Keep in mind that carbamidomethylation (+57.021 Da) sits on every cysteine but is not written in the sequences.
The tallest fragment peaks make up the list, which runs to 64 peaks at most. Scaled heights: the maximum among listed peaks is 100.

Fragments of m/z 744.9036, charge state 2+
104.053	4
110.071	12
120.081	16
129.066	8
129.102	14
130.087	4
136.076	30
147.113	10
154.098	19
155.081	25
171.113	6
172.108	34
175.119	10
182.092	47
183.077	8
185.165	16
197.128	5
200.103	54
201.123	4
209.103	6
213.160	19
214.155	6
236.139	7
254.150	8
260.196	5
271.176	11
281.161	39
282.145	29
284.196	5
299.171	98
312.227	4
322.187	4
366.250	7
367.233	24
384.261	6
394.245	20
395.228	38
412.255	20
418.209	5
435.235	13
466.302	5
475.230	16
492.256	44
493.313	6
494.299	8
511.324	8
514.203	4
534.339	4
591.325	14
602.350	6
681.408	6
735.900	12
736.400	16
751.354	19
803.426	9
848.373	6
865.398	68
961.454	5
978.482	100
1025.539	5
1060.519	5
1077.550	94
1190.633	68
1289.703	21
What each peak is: 136.076 is imm. Y | 155.081 is internal GP | 171.113 is internal AV | 172.108 is a_2 | 175.119 is y_1 | 182.092 is b_2-H2O | 183.077 is b_2-NH3 | 185.165 is internal VI-CO | 200.103 is b_2 | 213.160 is internal VI | 254.150 is internal VGP | 271.176 is a_3 | 281.161 is b_3-H2O | 282.145 is b_3-NH3 | 284.196 is internal AVI | 299.171 is b_3 | 312.227 is internal VIV | 384.261 is a_4 | 394.245 is b_4-H2O | 395.228 is b_4-NH3 | 412.255 is b_4 | 418.209 is y_3-NH3 | 435.235 is y_3 | 475.230 is y_4-NH3 | 492.256 is y_4 | 493.313 is b_5-H2O | 494.299 is b_5-NH3 | 511.324 is b_5 | 591.325 is y_5 | 735.900 is prec-H2O++ | 736.400 is prec-H2O++ M+1 | 751.354 is y_6 | 848.373 is y_7-NH3 | 865.398 is y_7 | 961.454 is y_8-NH3 | 978.482 is y_8 | 1060.519 is y_9-NH3 | 1077.550 is y_9 | 1190.633 is y_10 | 1289.703 is y_11
Leading candidate: QAVIVLNCVGPYR
Confidence in the match: confident
Modified residues: only the fixed ones
Chemical formula: C66H109N19O18S
Precursor mass error: +0.5 ppm
Matched intensity: 85%
Bond coverage: 10 of 12
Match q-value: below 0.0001
Protein match: Saccharopine dehydrogenase-like oxidoreductase (LOC127351551, A0A8C4DQ07)
Organism: Dicentrarchus labrax
Observed mass: 1487.793 Da
Residues whose order the peaks leave open: Q1-A2, P11-Y12

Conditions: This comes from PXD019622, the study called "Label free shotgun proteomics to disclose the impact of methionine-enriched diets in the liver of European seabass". The sample was prepared from Dicentrarchus labrax. Sample conditions: material: liver; time: 85 days of feeding. Digested with trypsin. The mass spectrometer was Q Exactive.